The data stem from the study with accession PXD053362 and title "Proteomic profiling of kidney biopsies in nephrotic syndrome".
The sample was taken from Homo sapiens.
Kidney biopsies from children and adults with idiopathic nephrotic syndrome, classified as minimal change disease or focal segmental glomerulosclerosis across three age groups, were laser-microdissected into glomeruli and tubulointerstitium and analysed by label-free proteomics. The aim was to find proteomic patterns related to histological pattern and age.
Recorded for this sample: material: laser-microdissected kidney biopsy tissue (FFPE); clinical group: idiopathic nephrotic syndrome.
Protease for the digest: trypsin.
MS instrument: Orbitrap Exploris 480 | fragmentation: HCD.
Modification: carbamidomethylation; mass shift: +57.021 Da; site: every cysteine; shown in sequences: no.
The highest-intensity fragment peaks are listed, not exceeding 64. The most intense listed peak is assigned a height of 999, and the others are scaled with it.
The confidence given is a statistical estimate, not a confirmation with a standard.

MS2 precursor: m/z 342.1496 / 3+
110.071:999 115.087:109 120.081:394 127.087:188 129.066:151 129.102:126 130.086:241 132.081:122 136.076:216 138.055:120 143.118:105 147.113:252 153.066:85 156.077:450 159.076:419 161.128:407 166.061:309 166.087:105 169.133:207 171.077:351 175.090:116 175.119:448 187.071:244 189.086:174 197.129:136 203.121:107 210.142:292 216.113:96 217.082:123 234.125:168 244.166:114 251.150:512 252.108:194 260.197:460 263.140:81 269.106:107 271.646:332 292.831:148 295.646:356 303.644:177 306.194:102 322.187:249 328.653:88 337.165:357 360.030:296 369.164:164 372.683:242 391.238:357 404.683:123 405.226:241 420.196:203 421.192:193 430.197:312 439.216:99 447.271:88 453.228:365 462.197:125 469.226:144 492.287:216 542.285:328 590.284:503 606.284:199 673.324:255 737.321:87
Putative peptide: TDAM[Oxidation]HMFR
Conf.: 0.90
Next best: TDAMHM[Oxidation]FR (confidence 0.10)
The fragments leave the site open.
Monoisotopic mass: 1023.4266 Da
Mass error: +0.3 ppm
Intensity explained: 35%
Cleavages seen: 7 of 7
Species: Homo sapiens
Order not fixed by the main ion series: none
Fragment ions, assuming the first: 175.119 (y1) | 322.187 (y2) | 453.228 (y3) | 590.284 (y4) | 295.646 (y4^2) | 737.321 (y5) | 369.164 (y5^2) | 404.683 (y6^2) | 462.197 (y7^2) | 217.082 (b2) | 673.324 (y5-64) | 337.165 (y5-64^2) | 372.683 (y6-64^2) | 430.197 (y7-64^2) | 189.086 (a2) | 110.071 (imm(H)) | 120.081 (imm(F))